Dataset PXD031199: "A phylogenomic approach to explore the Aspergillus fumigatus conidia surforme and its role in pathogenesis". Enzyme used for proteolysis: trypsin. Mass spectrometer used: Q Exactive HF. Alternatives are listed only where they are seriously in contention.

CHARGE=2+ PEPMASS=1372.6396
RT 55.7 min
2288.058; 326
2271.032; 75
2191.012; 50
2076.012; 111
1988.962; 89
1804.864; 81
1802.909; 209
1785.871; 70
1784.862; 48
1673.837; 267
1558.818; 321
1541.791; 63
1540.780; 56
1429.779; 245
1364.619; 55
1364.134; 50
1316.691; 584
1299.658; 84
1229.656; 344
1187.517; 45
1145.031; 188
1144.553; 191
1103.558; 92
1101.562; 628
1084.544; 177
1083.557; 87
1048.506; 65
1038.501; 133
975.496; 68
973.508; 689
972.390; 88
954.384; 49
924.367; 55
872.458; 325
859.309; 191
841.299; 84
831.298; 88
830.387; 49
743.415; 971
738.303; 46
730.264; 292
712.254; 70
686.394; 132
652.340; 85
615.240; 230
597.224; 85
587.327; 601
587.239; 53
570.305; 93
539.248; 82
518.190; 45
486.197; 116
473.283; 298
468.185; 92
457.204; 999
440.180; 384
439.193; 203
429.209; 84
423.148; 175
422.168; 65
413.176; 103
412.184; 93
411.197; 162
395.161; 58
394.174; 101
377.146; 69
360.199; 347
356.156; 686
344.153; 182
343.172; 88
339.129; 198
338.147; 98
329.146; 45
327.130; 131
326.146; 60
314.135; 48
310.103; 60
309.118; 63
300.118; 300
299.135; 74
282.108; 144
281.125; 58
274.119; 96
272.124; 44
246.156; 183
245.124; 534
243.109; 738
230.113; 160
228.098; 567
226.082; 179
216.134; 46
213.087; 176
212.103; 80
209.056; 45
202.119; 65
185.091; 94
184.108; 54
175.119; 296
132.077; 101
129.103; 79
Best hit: (+42.01)-ANQTPDSWEDELSKQTEGVNLNAR
Confidence: 99%
Modified residues: acetylation on the N-terminus
Theoretical neutral mass: 2743.2685 Da
Precursor error: -1.4 ppm
Cleavages seen: 21 of 23
Precursor neutral mass: 2743.265 Da
Fragment assignments: 175.119: y1; 185.091: internal PD-CO; 202.119: internal QT-CO; 212.103: internal QT-H2O; 213.087: internal PD; 216.134: internal SK; 228.098: b2; 230.113: internal QT; 243.109: internal NQ; 246.156: y2; 274.119: internal SW; 282.108: internal PDS-H2O; 300.118: internal PDS; 314.135: internal TPD; 326.146: internal NQT-H2O; 338.147: b3-H2O; 339.129: b3-NH3; 343.172: y3-NH3; 344.153: internal NQT; 356.156: b3; 360.199: y3; 429.209: a4; 439.193: b4-H2O; 440.180: b4-NH3; 457.204: b4; 473.283: y4; 486.197: internal PDSW; 518.190: internal DSWE; 570.305: y5-NH3; 587.327: y5; 615.240: internal PDSWE; 686.394: y6; 730.264: internal PDSWED; 738.303: b7-H2O; 743.415: y7; 872.458: y8; 973.508: y9; 1038.501: y18++; 1083.557: y10-H2O; 1084.544: y10-NH3; 1101.562: y10; 1144.553: y20++; 1229.656: y11; 1299.658: y12-NH3; 1316.691: y12; 1364.134: prec-NH3++; 1429.779: y13; 1541.791: y14-NH3; 1558.818: y14; 1673.837: y15; 1784.862: y16-H2O; 1785.871: y16-NH3; 1988.962: y17; 2076.012: y18; 2191.012: y19; 2271.032: y20-NH3; 2288.058: y20